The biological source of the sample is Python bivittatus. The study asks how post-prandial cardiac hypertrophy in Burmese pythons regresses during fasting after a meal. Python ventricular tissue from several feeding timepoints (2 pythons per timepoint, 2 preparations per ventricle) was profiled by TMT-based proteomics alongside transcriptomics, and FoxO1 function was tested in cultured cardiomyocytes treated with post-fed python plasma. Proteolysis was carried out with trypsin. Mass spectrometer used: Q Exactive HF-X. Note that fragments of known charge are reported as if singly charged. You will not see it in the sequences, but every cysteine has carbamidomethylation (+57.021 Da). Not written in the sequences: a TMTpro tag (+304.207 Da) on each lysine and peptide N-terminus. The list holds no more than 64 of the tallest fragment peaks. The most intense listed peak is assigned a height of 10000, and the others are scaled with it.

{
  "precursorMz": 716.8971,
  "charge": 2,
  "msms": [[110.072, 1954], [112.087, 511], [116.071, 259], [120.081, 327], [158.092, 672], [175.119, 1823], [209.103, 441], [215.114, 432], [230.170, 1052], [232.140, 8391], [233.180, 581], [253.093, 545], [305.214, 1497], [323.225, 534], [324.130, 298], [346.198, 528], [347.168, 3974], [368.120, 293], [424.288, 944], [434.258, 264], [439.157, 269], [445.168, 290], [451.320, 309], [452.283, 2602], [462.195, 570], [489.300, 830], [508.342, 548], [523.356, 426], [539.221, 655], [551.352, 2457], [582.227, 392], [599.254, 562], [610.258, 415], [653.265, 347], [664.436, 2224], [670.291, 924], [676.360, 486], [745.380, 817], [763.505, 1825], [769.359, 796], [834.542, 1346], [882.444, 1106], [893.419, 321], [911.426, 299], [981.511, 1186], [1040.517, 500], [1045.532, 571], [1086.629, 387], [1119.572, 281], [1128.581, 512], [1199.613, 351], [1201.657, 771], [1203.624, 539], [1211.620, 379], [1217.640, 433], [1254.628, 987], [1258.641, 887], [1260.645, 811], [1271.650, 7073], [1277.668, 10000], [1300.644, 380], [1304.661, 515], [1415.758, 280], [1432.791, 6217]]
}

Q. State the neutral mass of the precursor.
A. 1431.780 Da, the result of (m/z minus 1.00728) times 2.

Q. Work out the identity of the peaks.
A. {"y1": 175.119, "y2": 232.140, "y3": 347.168, "y4": 462.195, "y5": 599.254, "y6": 670.291, "y7": 769.359, "y8": 882.444, "y9": 981.511, "b1": 452.283, "b2": 551.352, "b3": 664.436, "b4": 763.505, "b5": 834.542, "b7": 1086.629, "b8": 1201.657, "y1-17": 158.092, "y2-17": 215.114, "y4-17": 445.168, "y5-17": 582.227, "y6-17": 653.265, "a1": 424.288, "a2": 523.356, "p": 1432.791, "int. AH": 209.103, "int. HD": 253.093, "int. AHD": 324.130, "int. HDD": 368.120, "int. AHDD": 439.157, "immonium H": 110.072, "immonium R-17": 112.087, "immonium F": 120.081, "tag ion": 305.214}

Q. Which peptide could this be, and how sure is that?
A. FVIVAHDDGR
Posterior probability: 99%

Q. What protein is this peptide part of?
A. Fascin (LOC103050661, A0A9F5IX85), residues 73 to 82.

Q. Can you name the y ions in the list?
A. y1, y2, y3, y4, y5, y6, y7, y8 and y9.

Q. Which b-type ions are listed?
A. b1, b2, b3, b4, b5, b7 and b8.

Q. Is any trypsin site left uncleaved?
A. None present.